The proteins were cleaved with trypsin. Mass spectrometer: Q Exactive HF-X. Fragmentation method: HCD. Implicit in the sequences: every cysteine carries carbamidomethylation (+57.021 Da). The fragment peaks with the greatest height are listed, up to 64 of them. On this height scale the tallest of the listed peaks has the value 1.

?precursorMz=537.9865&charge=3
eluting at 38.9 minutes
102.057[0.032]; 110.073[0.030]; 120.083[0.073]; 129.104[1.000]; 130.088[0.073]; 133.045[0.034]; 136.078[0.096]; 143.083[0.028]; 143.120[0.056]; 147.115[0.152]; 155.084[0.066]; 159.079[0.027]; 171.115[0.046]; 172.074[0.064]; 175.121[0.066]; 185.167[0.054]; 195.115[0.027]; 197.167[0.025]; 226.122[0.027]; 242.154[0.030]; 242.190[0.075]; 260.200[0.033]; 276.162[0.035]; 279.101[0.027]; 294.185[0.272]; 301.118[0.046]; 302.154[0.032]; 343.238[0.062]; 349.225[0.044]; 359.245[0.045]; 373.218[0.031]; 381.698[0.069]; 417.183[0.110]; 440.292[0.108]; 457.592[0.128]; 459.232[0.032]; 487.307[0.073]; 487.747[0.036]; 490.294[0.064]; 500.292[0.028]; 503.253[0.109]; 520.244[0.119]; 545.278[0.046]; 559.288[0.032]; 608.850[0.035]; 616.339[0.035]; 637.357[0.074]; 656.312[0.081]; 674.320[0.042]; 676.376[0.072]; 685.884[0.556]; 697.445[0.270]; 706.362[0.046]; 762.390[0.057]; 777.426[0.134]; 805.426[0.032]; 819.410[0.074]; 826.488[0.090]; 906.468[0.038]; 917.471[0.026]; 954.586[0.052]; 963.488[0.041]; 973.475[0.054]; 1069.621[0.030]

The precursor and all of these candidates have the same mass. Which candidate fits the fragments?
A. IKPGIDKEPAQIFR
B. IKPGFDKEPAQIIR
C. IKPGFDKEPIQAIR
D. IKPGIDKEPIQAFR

Candidate C: IKPGFDKEPIQAIR.

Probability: 0.99
Matched peaks: 102.057 -> imm E | 120.083 -> imm F | 175.121 -> y1 | 242.190 -> b2 | 302.154 -> int. PGF | 349.225 -> y6^2 | 359.245 -> y3 | 417.183 -> int. PGFD | 457.592 -> y12^3 | 487.307 -> y4 | 500.292 -> y13^3 | 520.244 -> int. FDKE | 545.278 -> int. PGFDK | 608.850 -> y10^2 | 637.357 -> y11^2 | 674.320 -> int. PGFDKE | 685.884 -> y12^2 | 697.445 -> y6 | 826.488 -> y7 | 954.586 -> y8 | 1069.621 -> y9